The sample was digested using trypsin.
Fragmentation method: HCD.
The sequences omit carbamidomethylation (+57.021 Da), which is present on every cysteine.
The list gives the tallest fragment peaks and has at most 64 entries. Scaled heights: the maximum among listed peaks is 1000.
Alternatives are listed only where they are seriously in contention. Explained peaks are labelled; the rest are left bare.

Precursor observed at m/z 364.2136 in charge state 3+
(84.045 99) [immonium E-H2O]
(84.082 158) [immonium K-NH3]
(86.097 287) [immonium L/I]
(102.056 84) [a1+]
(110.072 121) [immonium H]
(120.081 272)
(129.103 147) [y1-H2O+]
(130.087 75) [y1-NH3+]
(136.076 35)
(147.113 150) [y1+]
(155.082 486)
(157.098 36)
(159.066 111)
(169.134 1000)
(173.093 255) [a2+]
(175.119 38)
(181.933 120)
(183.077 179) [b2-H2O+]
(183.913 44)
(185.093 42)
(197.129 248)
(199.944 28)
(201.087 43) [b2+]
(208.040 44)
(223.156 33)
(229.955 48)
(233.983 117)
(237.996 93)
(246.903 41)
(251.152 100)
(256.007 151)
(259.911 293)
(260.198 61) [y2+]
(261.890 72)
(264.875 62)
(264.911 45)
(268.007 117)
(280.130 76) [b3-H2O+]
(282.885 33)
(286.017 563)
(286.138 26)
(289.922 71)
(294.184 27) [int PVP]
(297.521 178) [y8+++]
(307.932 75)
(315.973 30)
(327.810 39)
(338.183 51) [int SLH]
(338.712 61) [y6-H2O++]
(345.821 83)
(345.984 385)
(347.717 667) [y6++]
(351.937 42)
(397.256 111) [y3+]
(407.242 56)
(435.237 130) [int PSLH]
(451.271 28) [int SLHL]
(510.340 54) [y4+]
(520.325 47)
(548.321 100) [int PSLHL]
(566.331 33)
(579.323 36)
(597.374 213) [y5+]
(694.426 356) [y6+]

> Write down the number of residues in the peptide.
The peptide has 10 residues.

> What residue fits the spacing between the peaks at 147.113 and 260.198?
The two peaks differ by 113.085; this matches leucine or isoleucine (L/I), residue mass 113.084.

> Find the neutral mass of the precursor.
1089.619 Da, from (m/z − 1.00728) × 3.

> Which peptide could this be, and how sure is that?
EAPVPSLHLK - 99%